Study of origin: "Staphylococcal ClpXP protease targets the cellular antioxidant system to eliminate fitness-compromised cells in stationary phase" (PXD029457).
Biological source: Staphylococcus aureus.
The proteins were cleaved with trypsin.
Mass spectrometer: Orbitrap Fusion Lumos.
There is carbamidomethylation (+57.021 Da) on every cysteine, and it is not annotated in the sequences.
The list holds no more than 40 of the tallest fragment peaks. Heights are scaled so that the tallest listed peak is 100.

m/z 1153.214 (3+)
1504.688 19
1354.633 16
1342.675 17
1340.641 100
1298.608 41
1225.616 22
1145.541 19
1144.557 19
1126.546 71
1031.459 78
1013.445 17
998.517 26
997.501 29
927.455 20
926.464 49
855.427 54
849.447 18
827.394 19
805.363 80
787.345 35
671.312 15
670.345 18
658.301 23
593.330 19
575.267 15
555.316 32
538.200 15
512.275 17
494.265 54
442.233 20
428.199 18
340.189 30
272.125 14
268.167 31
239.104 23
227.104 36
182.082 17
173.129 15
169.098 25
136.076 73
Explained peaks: 182.082 -> y(1) +Y; 239.104 -> y(2) +G; 849.447 -> y(8); 442.233 -> b(5); 555.316 -> b(6) +I; 670.345 -> b(7) +D; 855.427 -> b(9) +GQ; 926.464 -> b(10) +A; 997.501 -> b(11) +A; 1126.546 -> b(12) +E; 1225.616 -> b(13) +V; 1340.641 -> b(14) +D; 169.098 -> int PA; 227.104 -> int EP; 268.167 -> int PAV; 272.125 -> int AAE; 340.189 -> int PEL; 428.199 -> int PAVC; 512.275 -> int PELAT; 538.200 -> int CFTE; 575.267 -> int PAVCF; 136.076 -> Imm-Y
First choice: VAAEAIDGQAAEVDYIGMPAVCFTEPELATVGY
Match confidence: fairly confident, 90%
Mods: only the fixed ones
Chemical formula: C153H233N35O52S2
Matched intensity: 58%
Bonds covered: 12 of 32
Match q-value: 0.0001
Observed mass: 3456.620 Da
Termini: one end was not made by the enzyme